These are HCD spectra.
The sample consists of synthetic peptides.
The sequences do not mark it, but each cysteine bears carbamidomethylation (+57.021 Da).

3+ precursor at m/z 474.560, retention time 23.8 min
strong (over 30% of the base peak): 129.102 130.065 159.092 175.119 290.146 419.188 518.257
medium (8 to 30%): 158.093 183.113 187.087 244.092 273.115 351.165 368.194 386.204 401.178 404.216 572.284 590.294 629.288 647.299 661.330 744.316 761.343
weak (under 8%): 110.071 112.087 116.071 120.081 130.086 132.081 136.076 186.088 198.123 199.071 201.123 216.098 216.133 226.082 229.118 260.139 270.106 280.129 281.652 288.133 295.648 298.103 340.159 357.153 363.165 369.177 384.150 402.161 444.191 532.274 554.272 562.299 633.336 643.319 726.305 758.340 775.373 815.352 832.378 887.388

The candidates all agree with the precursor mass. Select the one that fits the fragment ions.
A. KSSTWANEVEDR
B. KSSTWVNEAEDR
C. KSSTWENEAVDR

Selected: A, KSSTWANEVEDR.

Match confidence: 99%
Ions assigned: imm R-NH3 (112.087) | y1-NH3 (158.093) | imm W (159.092) | y1 (175.119) | int. AN (186.088) | b2-H2O (198.123) | int. EV-CO (201.123) | int. NE-CO (216.098) | b2 (216.133) | int. NE-H2O (226.082) | int. EV (229.118) | int. NE (244.092) | int. TW-CO (260.139) | int. TW (288.133) | y2 (290.146) | b5^2+ (295.648) | b4-H2O (386.204) | y3-H2O (401.178) | y3-NH3 (402.161) | b4 (404.216) | y3 (419.188) | y4 (518.257) | a5 (562.299) | b5-H2O (572.284) | b5 (590.294) | y5-H2O (629.288) | a6 (633.336) | b6-H2O (643.319) | y5 (647.299) | b6 (661.330) | y6-NH3 (744.316) | b7-NH3 (758.340) | y6 (761.343) | b7 (775.373) | y7-NH3 (815.352) | y7 (832.378) | b8-NH3 (887.388)